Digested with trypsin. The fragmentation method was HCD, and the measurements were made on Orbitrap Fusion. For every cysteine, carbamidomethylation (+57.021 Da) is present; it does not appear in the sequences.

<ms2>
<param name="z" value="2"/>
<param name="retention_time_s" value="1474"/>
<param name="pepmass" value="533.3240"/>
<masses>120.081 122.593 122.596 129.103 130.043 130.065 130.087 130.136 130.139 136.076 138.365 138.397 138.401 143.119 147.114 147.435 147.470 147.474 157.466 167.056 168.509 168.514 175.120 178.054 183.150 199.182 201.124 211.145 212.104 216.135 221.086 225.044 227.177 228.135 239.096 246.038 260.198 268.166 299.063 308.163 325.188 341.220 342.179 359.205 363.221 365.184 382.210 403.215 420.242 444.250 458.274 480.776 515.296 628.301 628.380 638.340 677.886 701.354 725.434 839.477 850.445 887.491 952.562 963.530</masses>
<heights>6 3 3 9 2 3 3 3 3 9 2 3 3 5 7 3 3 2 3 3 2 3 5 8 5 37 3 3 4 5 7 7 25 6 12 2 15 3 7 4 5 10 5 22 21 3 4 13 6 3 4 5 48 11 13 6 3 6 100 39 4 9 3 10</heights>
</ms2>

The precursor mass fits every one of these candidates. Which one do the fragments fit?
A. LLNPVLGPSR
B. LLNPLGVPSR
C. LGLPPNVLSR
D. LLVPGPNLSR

B, sequence LLNPLGVPSR. For the b and y ions, the match counts are 10 for A, 12 for B, 2 for C and 5 for D.

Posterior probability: 99%
Annotation: 175.120: y1; 183.150: internal-PL-CO; 199.182: a2; 211.145: internal-PL; 212.104: internal-NP; 227.177: b2; 228.135: internal-LN; 268.166: internal-PLG; 325.188: internal-LNP; 341.220: b3; 342.179: y3-NH3; 359.205: y3; 363.221: y7++; 382.210: internal-NPLG; 420.242: y8++; 458.274: y4; 515.296: y5; 628.380: y6; 725.434: y7; 839.477: y8; 952.562: y9